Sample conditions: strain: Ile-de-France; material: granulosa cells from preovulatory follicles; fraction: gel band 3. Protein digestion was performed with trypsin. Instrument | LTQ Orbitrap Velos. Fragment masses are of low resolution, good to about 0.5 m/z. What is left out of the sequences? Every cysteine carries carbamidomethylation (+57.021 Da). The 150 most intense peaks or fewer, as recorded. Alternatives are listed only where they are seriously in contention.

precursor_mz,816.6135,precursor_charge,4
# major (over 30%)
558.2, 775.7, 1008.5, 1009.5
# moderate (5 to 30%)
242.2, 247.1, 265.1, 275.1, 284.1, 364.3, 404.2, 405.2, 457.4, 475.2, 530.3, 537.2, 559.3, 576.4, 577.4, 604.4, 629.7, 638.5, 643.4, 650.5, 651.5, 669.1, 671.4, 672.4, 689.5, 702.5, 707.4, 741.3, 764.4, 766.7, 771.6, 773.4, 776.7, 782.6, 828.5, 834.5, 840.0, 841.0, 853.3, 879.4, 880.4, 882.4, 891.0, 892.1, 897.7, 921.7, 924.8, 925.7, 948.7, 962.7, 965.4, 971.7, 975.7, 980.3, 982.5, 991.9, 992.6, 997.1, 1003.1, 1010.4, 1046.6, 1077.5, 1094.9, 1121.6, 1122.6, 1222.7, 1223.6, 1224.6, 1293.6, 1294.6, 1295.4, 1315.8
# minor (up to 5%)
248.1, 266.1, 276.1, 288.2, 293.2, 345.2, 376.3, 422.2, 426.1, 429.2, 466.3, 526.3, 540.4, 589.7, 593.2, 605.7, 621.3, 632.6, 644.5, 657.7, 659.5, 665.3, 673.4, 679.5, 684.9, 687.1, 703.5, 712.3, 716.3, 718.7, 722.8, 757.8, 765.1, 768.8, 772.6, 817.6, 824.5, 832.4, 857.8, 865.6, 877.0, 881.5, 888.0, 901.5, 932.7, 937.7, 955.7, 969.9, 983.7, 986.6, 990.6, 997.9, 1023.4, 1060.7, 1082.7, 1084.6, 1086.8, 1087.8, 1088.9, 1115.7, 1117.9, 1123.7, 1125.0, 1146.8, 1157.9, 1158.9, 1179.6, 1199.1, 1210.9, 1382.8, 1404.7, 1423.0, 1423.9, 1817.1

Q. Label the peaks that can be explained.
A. y2-H2O = 242.2 | b4 2+ = 247.1 | b2-H2O = 275.1 | b2 = 293.2 | b3-H2O = 404.2 | b3-H2O 13C = 405.2 | b3 = 422.2 | b4-H2O = 475.2 | y5 = 650.5 | b6 = 707.4 | y13 2+ = 775.7 | y21 3+ = 853.3 | y22 3+ = 891.0 | y8 = 921.7 | y23 3+ = 924.8 | y9 = 1084.6

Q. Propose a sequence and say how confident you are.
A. EYEATLEDCCAKEDPHACYATVFDKLK (prob. 99%)